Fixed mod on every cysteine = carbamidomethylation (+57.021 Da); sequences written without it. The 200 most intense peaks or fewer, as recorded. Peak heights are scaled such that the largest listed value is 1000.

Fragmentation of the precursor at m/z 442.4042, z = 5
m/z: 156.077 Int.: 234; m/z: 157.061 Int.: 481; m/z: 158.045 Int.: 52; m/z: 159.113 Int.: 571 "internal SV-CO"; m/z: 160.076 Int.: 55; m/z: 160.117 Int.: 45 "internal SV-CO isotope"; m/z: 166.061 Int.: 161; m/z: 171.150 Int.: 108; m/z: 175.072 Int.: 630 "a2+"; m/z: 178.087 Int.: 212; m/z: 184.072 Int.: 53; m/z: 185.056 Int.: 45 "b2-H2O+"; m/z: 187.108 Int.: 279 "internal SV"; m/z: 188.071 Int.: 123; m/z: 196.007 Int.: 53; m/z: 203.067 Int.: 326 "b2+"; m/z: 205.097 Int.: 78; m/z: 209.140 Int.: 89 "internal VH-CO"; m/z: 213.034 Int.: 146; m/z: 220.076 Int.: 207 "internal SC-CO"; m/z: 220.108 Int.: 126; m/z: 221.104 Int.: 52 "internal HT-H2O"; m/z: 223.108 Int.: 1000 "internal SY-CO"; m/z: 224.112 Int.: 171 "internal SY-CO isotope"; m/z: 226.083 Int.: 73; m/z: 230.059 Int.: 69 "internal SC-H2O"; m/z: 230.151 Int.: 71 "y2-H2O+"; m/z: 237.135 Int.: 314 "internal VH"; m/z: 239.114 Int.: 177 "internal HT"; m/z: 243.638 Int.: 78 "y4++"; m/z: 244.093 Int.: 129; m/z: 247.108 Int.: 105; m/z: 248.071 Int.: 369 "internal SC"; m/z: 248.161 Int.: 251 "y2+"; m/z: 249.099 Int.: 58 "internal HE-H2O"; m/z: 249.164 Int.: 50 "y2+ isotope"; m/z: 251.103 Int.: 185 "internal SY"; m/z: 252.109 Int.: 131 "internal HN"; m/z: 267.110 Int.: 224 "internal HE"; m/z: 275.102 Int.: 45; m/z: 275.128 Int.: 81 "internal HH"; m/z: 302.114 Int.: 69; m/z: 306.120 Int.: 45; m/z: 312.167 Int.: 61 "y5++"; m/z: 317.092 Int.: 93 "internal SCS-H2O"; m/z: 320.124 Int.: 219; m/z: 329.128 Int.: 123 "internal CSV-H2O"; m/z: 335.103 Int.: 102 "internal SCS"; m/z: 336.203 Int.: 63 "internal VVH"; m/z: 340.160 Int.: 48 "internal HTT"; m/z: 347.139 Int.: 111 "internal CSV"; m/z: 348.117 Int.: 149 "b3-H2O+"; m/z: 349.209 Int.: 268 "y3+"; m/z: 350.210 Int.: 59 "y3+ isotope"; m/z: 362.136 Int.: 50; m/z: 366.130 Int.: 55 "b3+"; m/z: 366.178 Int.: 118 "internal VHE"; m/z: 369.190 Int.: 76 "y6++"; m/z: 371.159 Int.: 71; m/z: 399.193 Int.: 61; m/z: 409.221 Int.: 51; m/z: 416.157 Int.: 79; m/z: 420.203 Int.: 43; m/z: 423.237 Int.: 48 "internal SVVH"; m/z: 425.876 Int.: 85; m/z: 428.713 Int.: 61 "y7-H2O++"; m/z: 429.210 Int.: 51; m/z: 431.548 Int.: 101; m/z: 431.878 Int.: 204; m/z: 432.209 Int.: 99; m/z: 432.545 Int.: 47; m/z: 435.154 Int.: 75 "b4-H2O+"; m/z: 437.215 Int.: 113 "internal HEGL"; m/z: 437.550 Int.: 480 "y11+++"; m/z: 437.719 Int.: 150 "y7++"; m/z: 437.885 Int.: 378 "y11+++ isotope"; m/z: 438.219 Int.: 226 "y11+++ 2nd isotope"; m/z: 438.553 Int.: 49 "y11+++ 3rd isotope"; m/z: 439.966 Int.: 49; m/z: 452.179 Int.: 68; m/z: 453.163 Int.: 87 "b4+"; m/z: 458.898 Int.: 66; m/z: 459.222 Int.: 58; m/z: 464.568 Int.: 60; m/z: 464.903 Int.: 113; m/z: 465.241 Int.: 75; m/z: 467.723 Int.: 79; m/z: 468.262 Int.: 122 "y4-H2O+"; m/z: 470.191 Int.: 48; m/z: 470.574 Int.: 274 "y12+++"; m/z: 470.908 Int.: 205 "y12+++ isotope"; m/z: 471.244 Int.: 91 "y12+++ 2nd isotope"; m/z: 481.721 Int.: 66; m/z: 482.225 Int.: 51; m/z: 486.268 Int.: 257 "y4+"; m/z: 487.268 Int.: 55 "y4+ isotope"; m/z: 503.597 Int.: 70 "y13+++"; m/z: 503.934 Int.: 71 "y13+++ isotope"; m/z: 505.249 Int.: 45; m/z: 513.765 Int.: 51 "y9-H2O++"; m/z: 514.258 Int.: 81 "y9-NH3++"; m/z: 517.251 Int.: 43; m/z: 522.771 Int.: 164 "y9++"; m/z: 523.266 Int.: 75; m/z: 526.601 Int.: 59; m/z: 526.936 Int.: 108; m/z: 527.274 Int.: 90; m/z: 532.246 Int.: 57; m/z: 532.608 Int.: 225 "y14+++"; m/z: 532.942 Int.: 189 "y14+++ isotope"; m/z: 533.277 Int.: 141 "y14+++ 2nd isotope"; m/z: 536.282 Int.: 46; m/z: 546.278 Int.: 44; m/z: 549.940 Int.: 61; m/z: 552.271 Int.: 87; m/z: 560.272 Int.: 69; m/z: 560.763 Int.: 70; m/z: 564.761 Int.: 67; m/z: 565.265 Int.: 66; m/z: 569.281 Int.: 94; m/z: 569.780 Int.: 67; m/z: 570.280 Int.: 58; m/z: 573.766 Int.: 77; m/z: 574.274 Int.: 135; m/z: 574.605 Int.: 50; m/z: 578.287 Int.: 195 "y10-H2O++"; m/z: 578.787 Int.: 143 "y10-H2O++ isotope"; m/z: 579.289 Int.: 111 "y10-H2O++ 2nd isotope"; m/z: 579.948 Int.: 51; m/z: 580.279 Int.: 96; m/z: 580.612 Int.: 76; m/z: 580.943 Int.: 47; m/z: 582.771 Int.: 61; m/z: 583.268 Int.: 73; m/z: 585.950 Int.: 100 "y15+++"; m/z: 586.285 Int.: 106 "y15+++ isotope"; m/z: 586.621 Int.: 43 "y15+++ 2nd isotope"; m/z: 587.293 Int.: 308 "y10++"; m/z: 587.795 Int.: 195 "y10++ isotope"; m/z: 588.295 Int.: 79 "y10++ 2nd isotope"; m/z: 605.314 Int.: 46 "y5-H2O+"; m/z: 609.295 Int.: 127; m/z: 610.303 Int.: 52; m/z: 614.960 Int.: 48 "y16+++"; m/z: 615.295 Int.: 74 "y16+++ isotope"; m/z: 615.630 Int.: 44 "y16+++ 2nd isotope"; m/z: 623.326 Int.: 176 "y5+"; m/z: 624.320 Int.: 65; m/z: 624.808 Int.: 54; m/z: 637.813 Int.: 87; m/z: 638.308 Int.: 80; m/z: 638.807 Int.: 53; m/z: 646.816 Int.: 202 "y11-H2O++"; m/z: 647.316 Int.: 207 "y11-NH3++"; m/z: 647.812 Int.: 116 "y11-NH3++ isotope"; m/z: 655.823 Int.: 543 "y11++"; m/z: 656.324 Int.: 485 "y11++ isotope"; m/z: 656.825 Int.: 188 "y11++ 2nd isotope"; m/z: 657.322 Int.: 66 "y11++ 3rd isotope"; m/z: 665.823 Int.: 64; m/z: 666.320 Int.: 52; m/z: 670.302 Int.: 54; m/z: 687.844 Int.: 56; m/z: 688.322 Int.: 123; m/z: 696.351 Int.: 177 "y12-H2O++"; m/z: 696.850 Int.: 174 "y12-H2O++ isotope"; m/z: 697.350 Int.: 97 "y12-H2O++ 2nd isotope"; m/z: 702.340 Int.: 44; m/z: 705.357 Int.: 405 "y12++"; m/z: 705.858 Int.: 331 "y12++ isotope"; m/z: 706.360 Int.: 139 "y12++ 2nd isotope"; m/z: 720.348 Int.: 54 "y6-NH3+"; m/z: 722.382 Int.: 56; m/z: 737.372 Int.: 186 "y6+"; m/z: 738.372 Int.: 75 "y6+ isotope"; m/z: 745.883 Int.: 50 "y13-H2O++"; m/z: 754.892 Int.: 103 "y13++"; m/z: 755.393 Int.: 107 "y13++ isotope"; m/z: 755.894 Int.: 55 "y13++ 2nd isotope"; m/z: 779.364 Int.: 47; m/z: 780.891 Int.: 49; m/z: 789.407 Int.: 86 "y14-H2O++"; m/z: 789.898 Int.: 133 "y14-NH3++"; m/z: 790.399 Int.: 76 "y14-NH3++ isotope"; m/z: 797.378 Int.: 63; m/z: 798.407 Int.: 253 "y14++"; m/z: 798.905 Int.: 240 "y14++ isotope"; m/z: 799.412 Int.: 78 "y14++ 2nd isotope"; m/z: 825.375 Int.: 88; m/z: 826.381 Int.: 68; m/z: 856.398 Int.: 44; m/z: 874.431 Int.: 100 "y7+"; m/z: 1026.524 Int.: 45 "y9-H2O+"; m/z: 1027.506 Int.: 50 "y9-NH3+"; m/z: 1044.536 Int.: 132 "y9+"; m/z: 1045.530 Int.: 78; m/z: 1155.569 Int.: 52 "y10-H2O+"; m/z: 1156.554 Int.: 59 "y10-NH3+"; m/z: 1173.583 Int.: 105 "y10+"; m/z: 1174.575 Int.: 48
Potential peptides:
1) N(deam)SYSCSVVHEGLHNHHTTK: 98%
Elemental formula: C92H138N30O32S
Error: +1.4 ppm
Intensity explained: 70%
Cleavages seen: 15 of 18
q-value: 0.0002
Residues the ladder does not order: N1-S2, G11-L12, T18-K19

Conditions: The protease here was trypsin. Fragmentation was carried out by HCD, with Q Exactive HF as the instrument.